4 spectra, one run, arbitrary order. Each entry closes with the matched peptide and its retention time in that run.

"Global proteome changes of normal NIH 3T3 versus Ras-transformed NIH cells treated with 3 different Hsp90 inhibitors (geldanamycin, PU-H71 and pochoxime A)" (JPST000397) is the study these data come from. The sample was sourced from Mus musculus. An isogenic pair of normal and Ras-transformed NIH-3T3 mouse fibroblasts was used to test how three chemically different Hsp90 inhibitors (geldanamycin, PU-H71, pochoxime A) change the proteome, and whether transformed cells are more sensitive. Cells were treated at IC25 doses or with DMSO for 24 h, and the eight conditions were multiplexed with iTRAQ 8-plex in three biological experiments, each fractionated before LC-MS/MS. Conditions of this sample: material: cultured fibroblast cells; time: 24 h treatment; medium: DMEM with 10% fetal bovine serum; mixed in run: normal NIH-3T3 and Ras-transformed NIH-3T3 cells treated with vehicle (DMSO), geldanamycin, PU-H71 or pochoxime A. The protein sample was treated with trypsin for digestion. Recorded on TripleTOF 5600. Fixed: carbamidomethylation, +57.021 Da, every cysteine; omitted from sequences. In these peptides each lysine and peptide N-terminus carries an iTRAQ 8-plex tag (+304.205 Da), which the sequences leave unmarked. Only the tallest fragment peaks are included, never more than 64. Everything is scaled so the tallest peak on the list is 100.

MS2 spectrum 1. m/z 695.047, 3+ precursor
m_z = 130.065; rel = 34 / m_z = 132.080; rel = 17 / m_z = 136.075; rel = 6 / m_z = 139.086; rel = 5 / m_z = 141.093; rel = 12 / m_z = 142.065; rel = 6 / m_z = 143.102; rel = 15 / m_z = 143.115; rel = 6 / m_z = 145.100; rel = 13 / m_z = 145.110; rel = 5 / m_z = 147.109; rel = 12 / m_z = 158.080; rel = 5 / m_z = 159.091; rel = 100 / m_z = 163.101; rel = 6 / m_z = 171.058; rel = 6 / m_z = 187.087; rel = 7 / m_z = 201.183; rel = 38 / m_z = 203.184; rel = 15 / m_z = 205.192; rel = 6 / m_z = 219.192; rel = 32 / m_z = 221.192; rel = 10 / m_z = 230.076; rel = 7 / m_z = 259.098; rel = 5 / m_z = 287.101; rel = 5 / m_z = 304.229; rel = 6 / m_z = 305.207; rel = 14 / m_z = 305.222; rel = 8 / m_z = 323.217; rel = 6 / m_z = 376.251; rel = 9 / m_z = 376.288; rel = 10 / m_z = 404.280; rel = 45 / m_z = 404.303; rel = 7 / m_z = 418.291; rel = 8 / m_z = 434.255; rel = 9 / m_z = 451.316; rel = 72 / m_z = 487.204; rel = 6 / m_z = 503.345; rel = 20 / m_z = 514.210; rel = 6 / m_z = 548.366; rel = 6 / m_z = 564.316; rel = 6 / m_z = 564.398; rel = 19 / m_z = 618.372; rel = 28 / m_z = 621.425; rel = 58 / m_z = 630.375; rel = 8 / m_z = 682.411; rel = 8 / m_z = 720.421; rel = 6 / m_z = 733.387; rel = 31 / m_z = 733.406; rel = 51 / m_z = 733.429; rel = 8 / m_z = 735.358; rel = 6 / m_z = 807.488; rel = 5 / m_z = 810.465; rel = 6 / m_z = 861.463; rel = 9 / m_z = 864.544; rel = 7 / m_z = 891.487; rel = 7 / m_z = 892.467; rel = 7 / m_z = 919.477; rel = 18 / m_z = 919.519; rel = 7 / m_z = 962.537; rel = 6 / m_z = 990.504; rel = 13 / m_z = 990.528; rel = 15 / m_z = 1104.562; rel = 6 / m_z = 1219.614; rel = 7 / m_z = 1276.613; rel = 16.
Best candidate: VVDDWANDGWGLK
Certainty: 0.90
Also possible: nothing close
Fragment assignments:
m_z = 130.065; rel = 34; ion = unassigned / m_z = 132.080; rel = 17; ion = unassigned / m_z = 136.075; rel = 6; ion = unassigned / m_z = 139.086; rel = 5; ion = unassigned / m_z = 141.093; rel = 12; ion = unassigned / m_z = 142.065; rel = 6; ion = unassigned / m_z = 143.102; rel = 15; ion = unassigned / m_z = 143.115; rel = 6; ion = unassigned / m_z = 145.100; rel = 13; ion = unassigned / m_z = 145.110; rel = 5; ion = unassigned / m_z = 147.109; rel = 12; ion = unassigned / m_z = 158.080; rel = 5; ion = unassigned / m_z = 159.091; rel = 100; ion = imm. W / m_z = 163.101; rel = 6; ion = unassigned / m_z = 171.058; rel = 6; ion = unassigned / m_z = 187.087; rel = 7; ion = unassigned / m_z = 201.183; rel = 38; ion = unassigned / m_z = 203.184; rel = 15; ion = unassigned / m_z = 205.192; rel = 6; ion = unassigned / m_z = 219.192; rel = 32; ion = unassigned / m_z = 221.192; rel = 10; ion = unassigned / m_z = 230.076; rel = 7; ion = int. ND / m_z = 259.098; rel = 5; ion = unassigned / m_z = 287.101; rel = 5; ion = unassigned / m_z = 304.229; rel = 6; ion = unassigned / m_z = 305.207; rel = 14; ion = unassigned / m_z = 305.222; rel = 8; ion = unassigned / m_z = 323.217; rel = 6; ion = unassigned / m_z = 376.251; rel = 9; ion = unassigned / m_z = 376.288; rel = 10; ion = a1 / m_z = 404.280; rel = 45; ion = b1 / m_z = 404.303; rel = 7; ion = unassigned / m_z = 418.291; rel = 8; ion = unassigned / m_z = 434.255; rel = 9; ion = unassigned / m_z = 451.316; rel = 72; ion = y1 / m_z = 487.204; rel = 6; ion = unassigned / m_z = 503.345; rel = 20; ion = b2 / m_z = 514.210; rel = 6; ion = unassigned / m_z = 548.366; rel = 6; ion = unassigned / m_z = 564.316; rel = 6; ion = unassigned / m_z = 564.398; rel = 19; ion = y2 / m_z = 618.372; rel = 28; ion = b3 / m_z = 621.425; rel = 58; ion = y3 / m_z = 630.375; rel = 8; ion = unassigned / m_z = 682.411; rel = 8; ion = unassigned / m_z = 720.421; rel = 6; ion = unassigned / m_z = 733.387; rel = 31; ion = unassigned / m_z = 733.406; rel = 51; ion = b4 / m_z = 733.429; rel = 8; ion = unassigned / m_z = 735.358; rel = 6; ion = unassigned / m_z = 807.488; rel = 5; ion = y4 / m_z = 810.465; rel = 6; ion = unassigned / m_z = 861.463; rel = 9; ion = unassigned / m_z = 864.544; rel = 7; ion = unassigned / m_z = 891.487; rel = 7; ion = a5 / m_z = 892.467; rel = 7; ion = unassigned / m_z = 919.477; rel = 18; ion = b5 / m_z = 919.519; rel = 7; ion = unassigned / m_z = 962.537; rel = 6; ion = y6-NH3 / m_z = 990.504; rel = 13; ion = unassigned / m_z = 990.528; rel = 15; ion = b6 / m_z = 1104.562; rel = 6; ion = b7 / m_z = 1219.614; rel = 7; ion = b8 / m_z = 1276.613; rel = 16; ion = b9.
Recorded at 43.1 min

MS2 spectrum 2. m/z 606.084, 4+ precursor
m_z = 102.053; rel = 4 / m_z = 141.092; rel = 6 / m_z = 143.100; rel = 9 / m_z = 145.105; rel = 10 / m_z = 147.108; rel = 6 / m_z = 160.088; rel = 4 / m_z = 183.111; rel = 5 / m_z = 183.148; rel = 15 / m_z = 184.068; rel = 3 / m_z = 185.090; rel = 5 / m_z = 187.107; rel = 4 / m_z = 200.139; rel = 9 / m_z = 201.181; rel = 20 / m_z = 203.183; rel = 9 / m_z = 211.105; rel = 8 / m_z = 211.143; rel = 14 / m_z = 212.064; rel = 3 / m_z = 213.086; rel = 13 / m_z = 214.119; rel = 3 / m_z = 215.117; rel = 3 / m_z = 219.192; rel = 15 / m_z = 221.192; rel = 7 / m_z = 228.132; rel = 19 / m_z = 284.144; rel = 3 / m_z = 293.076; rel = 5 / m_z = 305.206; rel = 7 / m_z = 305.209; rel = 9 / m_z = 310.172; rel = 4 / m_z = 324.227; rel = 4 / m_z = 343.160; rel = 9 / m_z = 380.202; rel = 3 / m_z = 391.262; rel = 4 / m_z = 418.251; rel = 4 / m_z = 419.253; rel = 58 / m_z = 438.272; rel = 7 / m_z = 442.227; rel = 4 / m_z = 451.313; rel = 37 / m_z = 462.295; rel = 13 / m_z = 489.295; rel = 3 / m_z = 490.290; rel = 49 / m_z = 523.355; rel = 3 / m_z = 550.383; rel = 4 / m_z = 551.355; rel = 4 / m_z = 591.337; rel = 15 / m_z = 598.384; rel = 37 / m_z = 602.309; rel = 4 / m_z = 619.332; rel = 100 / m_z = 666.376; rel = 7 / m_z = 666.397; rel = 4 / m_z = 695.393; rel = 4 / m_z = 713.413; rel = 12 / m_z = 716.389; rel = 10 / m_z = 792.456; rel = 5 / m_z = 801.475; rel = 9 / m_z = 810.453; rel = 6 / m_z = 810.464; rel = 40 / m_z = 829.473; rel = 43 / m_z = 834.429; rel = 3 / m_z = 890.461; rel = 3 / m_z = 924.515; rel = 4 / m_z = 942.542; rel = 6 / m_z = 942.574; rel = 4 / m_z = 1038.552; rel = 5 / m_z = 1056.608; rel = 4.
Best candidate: NAEPLINLDVNNPDFK
Certainty: 0.99
Also possible: nothing close
Fragment assignments:
m_z = 102.053; rel = 4; ion = imm. E / m_z = 141.092; rel = 6; ion = unassigned / m_z = 143.100; rel = 9; ion = unassigned / m_z = 145.105; rel = 10; ion = unassigned / m_z = 147.108; rel = 6; ion = unassigned / m_z = 160.088; rel = 4; ion = unassigned / m_z = 183.111; rel = 5; ion = unassigned / m_z = 183.148; rel = 15; ion = int. PL-CO / m_z = 184.068; rel = 3; ion = unassigned / m_z = 185.090; rel = 5; ion = int. PD-CO / m_z = 187.107; rel = 4; ion = unassigned / m_z = 200.139; rel = 9; ion = int. IN-CO / m_z = 201.181; rel = 20; ion = unassigned / m_z = 203.183; rel = 9; ion = unassigned / m_z = 211.105; rel = 8; ion = unassigned / m_z = 211.143; rel = 14; ion = int. PL / m_z = 212.064; rel = 3; ion = unassigned / m_z = 213.086; rel = 13; ion = int. PD / m_z = 214.119; rel = 3; ion = int. VN / m_z = 215.117; rel = 3; ion = unassigned / m_z = 219.192; rel = 15; ion = unassigned / m_z = 221.192; rel = 7; ion = unassigned / m_z = 228.132; rel = 19; ion = int. IN / m_z = 284.144; rel = 3; ion = unassigned / m_z = 293.076; rel = 5; ion = unassigned / m_z = 305.206; rel = 7; ion = unassigned / m_z = 305.209; rel = 9; ion = intact tag / m_z = 310.172; rel = 4; ion = unassigned / m_z = 324.227; rel = 4; ion = int. PLI / m_z = 343.160; rel = 9; ion = int. NLD / m_z = 380.202; rel = 3; ion = unassigned / m_z = 391.262; rel = 4; ion = a1 / m_z = 418.251; rel = 4; ion = unassigned / m_z = 419.253; rel = 58; ion = b1 / m_z = 438.272; rel = 7; ion = int. PLIN / m_z = 442.227; rel = 4; ion = int. NLDV / m_z = 451.313; rel = 37; ion = y1 / m_z = 462.295; rel = 13; ion = a2 / m_z = 489.295; rel = 3; ion = unassigned / m_z = 490.290; rel = 49; ion = b2 / m_z = 523.355; rel = 3; ion = unassigned / m_z = 550.383; rel = 4; ion = unassigned / m_z = 551.355; rel = 4; ion = int. PLINL / m_z = 591.337; rel = 15; ion = a3 / m_z = 598.384; rel = 37; ion = y2 / m_z = 602.309; rel = 4; ion = b3-NH3 / m_z = 619.332; rel = 100; ion = b3 / m_z = 666.376; rel = 7; ion = int. PLINLD / m_z = 666.397; rel = 4; ion = unassigned / m_z = 695.393; rel = 4; ion = y3-H2O / m_z = 713.413; rel = 12; ion = y3 / m_z = 716.389; rel = 10; ion = b4 / m_z = 792.456; rel = 5; ion = y4-H2O / m_z = 801.475; rel = 9; ion = a5 / m_z = 810.453; rel = 6; ion = unassigned / m_z = 810.464; rel = 40; ion = y4 / m_z = 829.473; rel = 43; ion = b5 / m_z = 834.429; rel = 3; ion = unassigned / m_z = 890.461; rel = 3; ion = unassigned / m_z = 924.515; rel = 4; ion = y5 / m_z = 942.542; rel = 6; ion = b6 / m_z = 942.574; rel = 4; ion = unassigned / m_z = 1038.552; rel = 5; ion = y6 / m_z = 1056.608; rel = 4; ion = b7.
Recorded at 39.7 min

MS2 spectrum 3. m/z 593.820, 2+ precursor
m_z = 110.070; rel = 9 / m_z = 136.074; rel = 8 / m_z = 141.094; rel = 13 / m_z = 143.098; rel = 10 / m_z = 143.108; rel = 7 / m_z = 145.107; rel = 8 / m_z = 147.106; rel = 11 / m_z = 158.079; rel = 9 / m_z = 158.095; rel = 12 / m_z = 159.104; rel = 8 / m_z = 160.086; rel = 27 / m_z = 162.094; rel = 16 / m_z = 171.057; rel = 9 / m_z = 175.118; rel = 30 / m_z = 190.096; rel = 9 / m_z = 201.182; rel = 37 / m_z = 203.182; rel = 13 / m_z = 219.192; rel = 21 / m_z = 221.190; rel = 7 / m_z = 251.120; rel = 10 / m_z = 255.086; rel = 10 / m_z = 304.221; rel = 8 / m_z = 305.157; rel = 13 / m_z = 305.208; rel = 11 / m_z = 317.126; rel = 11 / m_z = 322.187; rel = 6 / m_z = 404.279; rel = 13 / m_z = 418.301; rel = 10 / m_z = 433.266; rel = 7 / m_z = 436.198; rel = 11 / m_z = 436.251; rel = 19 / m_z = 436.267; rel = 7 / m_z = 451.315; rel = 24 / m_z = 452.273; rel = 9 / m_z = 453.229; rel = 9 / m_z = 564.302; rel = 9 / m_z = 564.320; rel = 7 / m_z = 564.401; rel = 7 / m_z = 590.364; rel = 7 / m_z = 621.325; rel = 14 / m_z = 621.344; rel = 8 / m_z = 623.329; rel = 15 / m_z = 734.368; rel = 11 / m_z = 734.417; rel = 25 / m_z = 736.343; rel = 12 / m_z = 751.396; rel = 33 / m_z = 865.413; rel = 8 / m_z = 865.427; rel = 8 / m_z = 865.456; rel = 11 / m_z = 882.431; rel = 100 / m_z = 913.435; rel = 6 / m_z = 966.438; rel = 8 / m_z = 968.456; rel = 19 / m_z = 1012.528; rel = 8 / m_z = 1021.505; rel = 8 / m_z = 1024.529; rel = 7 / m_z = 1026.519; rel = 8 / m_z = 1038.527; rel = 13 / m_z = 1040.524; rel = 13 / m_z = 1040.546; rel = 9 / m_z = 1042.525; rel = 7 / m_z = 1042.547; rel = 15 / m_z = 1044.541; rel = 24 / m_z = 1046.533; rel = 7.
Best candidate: MQGLMFR
Certainty: 0.99
Also possible: nothing close
Fragment assignments:
m_z = 110.070; rel = 9; ion = unassigned / m_z = 136.074; rel = 8; ion = unassigned / m_z = 141.094; rel = 13; ion = unassigned / m_z = 143.098; rel = 10; ion = unassigned / m_z = 143.108; rel = 7; ion = unassigned / m_z = 145.107; rel = 8; ion = unassigned / m_z = 147.106; rel = 11; ion = unassigned / m_z = 158.079; rel = 9; ion = unassigned / m_z = 158.095; rel = 12; ion = y1-NH3 / m_z = 159.104; rel = 8; ion = unassigned / m_z = 160.086; rel = 27; ion = unassigned / m_z = 162.094; rel = 16; ion = unassigned / m_z = 171.057; rel = 9; ion = unassigned / m_z = 175.118; rel = 30; ion = y1 / m_z = 190.096; rel = 9; ion = unassigned / m_z = 201.182; rel = 37; ion = unassigned / m_z = 203.182; rel = 13; ion = unassigned / m_z = 219.192; rel = 21; ion = unassigned / m_z = 221.190; rel = 7; ion = unassigned / m_z = 251.120; rel = 10; ion = unassigned / m_z = 255.086; rel = 10; ion = unassigned / m_z = 304.221; rel = 8; ion = unassigned / m_z = 305.157; rel = 13; ion = y2-NH3 / m_z = 305.208; rel = 11; ion = unassigned / m_z = 317.126; rel = 11; ion = unassigned / m_z = 322.187; rel = 6; ion = y2 / m_z = 404.279; rel = 13; ion = unassigned / m_z = 418.301; rel = 10; ion = unassigned / m_z = 433.266; rel = 7; ion = unassigned / m_z = 436.198; rel = 11; ion = y3-NH3 / m_z = 436.251; rel = 19; ion = b1 / m_z = 436.267; rel = 7; ion = unassigned / m_z = 451.315; rel = 24; ion = unassigned / m_z = 452.273; rel = 9; ion = unassigned / m_z = 453.229; rel = 9; ion = y3 / m_z = 564.302; rel = 9; ion = unassigned / m_z = 564.320; rel = 7; ion = b2 / m_z = 564.401; rel = 7; ion = unassigned / m_z = 590.364; rel = 7; ion = unassigned / m_z = 621.325; rel = 14; ion = b3 / m_z = 621.344; rel = 8; ion = unassigned / m_z = 623.329; rel = 15; ion = y5 / m_z = 734.368; rel = 11; ion = y6-NH3 / m_z = 734.417; rel = 25; ion = b4 / m_z = 736.343; rel = 12; ion = unassigned / m_z = 751.396; rel = 33; ion = y6 / m_z = 865.413; rel = 8; ion = unassigned / m_z = 865.427; rel = 8; ion = unassigned / m_z = 865.456; rel = 11; ion = b5 / m_z = 882.431; rel = 100; ion = unassigned / m_z = 913.435; rel = 6; ion = unassigned / m_z = 966.438; rel = 8; ion = unassigned / m_z = 968.456; rel = 19; ion = unassigned / m_z = 1012.528; rel = 8; ion = b6 / m_z = 1021.505; rel = 8; ion = unassigned / m_z = 1024.529; rel = 7; ion = unassigned / m_z = 1026.519; rel = 8; ion = unassigned / m_z = 1038.527; rel = 13; ion = unassigned / m_z = 1040.524; rel = 13; ion = unassigned / m_z = 1040.546; rel = 9; ion = unassigned / m_z = 1042.525; rel = 7; ion = unassigned / m_z = 1042.547; rel = 15; ion = unassigned / m_z = 1044.541; rel = 24; ion = unassigned / m_z = 1046.533; rel = 7; ion = unassigned.
Recorded at 34.4 min

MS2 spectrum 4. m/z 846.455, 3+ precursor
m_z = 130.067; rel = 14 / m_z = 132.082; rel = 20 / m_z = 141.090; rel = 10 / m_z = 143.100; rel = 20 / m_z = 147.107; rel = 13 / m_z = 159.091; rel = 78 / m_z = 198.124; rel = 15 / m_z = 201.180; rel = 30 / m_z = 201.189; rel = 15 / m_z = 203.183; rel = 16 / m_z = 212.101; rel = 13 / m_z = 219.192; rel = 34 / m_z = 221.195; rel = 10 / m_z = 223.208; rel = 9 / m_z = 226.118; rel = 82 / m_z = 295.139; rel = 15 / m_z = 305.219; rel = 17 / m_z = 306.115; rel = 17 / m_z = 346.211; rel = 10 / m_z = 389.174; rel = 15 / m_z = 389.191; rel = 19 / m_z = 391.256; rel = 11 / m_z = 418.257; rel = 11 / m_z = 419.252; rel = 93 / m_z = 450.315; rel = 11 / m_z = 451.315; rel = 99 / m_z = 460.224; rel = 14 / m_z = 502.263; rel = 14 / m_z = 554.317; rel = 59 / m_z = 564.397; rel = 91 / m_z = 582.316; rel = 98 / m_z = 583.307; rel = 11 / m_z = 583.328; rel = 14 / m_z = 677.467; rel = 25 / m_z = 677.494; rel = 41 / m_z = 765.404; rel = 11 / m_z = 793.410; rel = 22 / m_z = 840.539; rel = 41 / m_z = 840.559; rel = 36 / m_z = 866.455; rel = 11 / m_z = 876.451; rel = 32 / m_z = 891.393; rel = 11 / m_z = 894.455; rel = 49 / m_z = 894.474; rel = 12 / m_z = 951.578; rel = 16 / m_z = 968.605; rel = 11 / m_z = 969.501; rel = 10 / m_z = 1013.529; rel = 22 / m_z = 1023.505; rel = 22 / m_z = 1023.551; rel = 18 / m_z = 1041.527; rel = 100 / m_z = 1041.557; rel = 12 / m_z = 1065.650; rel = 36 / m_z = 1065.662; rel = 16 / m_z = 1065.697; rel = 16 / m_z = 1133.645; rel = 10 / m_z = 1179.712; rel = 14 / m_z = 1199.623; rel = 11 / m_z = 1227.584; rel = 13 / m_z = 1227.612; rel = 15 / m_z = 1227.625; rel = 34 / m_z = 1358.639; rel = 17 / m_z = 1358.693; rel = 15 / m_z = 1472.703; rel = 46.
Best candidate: NYPNTFWMNPQYLIK
Certainty: 0.99
Also possible: nothing close
Fragment assignments:
m_z = 130.067; rel = 14; ion = unassigned / m_z = 132.082; rel = 20; ion = unassigned / m_z = 141.090; rel = 10; ion = unassigned / m_z = 143.100; rel = 20; ion = unassigned / m_z = 147.107; rel = 13; ion = unassigned / m_z = 159.091; rel = 78; ion = imm. W / m_z = 198.124; rel = 15; ion = int. PQ-CO / m_z = 201.180; rel = 30; ion = unassigned / m_z = 201.189; rel = 15; ion = unassigned / m_z = 203.183; rel = 16; ion = unassigned / m_z = 212.101; rel = 13; ion = int. PN / m_z = 219.192; rel = 34; ion = unassigned / m_z = 221.195; rel = 10; ion = unassigned / m_z = 223.208; rel = 9; ion = unassigned / m_z = 226.118; rel = 82; ion = int. PQ / m_z = 295.139; rel = 15; ion = unassigned / m_z = 305.219; rel = 17; ion = unassigned / m_z = 306.115; rel = 17; ion = unassigned / m_z = 346.211; rel = 10; ion = unassigned / m_z = 389.174; rel = 15; ion = unassigned / m_z = 389.191; rel = 19; ion = unassigned / m_z = 391.256; rel = 11; ion = a1 / m_z = 418.257; rel = 11; ion = unassigned / m_z = 419.252; rel = 93; ion = b1 / m_z = 450.315; rel = 11; ion = unassigned / m_z = 451.315; rel = 99; ion = y1 / m_z = 460.224; rel = 14; ion = unassigned / m_z = 502.263; rel = 14; ion = int. PQYL / m_z = 554.317; rel = 59; ion = a2 / m_z = 564.397; rel = 91; ion = y2 / m_z = 582.316; rel = 98; ion = b2 / m_z = 583.307; rel = 11; ion = unassigned / m_z = 583.328; rel = 14; ion = unassigned / m_z = 677.467; rel = 25; ion = unassigned / m_z = 677.494; rel = 41; ion = y3 / m_z = 765.404; rel = 11; ion = unassigned / m_z = 793.410; rel = 22; ion = b4 / m_z = 840.539; rel = 41; ion = unassigned / m_z = 840.559; rel = 36; ion = y4 / m_z = 866.455; rel = 11; ion = unassigned / m_z = 876.451; rel = 32; ion = b5-H2O / m_z = 891.393; rel = 11; ion = unassigned / m_z = 894.455; rel = 49; ion = b5 / m_z = 894.474; rel = 12; ion = unassigned / m_z = 951.578; rel = 16; ion = y5-NH3 / m_z = 968.605; rel = 11; ion = y5 / m_z = 969.501; rel = 10; ion = y13-H2O(2+) / m_z = 1013.529; rel = 22; ion = a6 / m_z = 1023.505; rel = 22; ion = b6-H2O / m_z = 1023.551; rel = 18; ion = unassigned / m_z = 1041.527; rel = 100; ion = b6 / m_z = 1041.557; rel = 12; ion = unassigned / m_z = 1065.650; rel = 36; ion = unassigned / m_z = 1065.662; rel = 16; ion = y6 / m_z = 1065.697; rel = 16; ion = unassigned / m_z = 1133.645; rel = 10; ion = unassigned / m_z = 1179.712; rel = 14; ion = y7 / m_z = 1199.623; rel = 11; ion = unassigned / m_z = 1227.584; rel = 13; ion = unassigned / m_z = 1227.612; rel = 15; ion = b7 / m_z = 1227.625; rel = 34; ion = unassigned / m_z = 1358.639; rel = 17; ion = b8 / m_z = 1358.693; rel = 15; ion = unassigned / m_z = 1472.703; rel = 46; ion = b9.
Recorded at 47.6 min